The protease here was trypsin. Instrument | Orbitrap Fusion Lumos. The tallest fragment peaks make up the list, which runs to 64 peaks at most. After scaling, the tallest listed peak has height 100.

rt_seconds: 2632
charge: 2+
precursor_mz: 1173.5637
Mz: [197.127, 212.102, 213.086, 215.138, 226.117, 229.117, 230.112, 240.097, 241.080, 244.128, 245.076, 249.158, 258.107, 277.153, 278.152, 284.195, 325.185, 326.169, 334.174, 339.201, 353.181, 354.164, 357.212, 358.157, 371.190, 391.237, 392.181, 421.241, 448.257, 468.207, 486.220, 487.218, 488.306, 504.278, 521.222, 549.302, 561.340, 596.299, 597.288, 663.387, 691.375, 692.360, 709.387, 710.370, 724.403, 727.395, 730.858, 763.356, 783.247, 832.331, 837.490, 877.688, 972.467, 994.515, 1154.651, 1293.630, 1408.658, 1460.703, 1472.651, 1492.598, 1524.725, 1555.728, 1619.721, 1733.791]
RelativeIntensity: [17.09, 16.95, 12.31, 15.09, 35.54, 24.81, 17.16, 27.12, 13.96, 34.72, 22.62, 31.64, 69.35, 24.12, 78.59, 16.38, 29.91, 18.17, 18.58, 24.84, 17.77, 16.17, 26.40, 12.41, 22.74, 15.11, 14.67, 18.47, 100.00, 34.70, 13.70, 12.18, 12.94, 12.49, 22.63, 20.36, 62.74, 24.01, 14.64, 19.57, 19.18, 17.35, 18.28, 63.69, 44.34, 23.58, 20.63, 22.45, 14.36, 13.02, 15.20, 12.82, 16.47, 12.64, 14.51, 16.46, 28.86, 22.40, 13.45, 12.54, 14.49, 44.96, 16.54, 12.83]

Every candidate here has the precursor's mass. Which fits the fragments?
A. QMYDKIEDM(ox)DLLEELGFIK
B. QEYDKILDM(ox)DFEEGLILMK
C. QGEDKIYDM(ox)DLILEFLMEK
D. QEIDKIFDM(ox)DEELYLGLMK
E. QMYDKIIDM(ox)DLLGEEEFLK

The peptide is QEIDKIFDM(ox)DEELYLGLMK (D).

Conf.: almost certain
Labelled peaks: 229.117 ID internal, 230.112 a2, 240.097 b2-H2O, 241.080 b2-NH3, 244.128 DK internal, 245.076 DE internal, 249.158 LY-CO internal, 258.107 b2, 277.153 LY internal, 278.152 y2, 284.195 LGL internal, 334.174 YLG internal, 353.181 b3-H2O, 354.164 b3-NH3, 357.212 IDK internal, 358.157 EID internal, 371.190 b3, 391.237 y3, 448.257 y4, 468.207 b4-H2O, 486.220 b4, 504.278 DKIF internal, 561.340 y5, 596.299 b5-H2O, 597.288 b5-NH3, 709.387 b6-H2O, 710.370 b6-NH3, 724.403 y6, 727.395 b6, 837.490 y7, 972.467 b8-NH3, 1293.630 y11-CH4SO, 1408.658 y12-CH4SO, 1472.651 y12, 1492.598 b12-NH3, 1555.728 y13-CH4SO, 1619.721 y13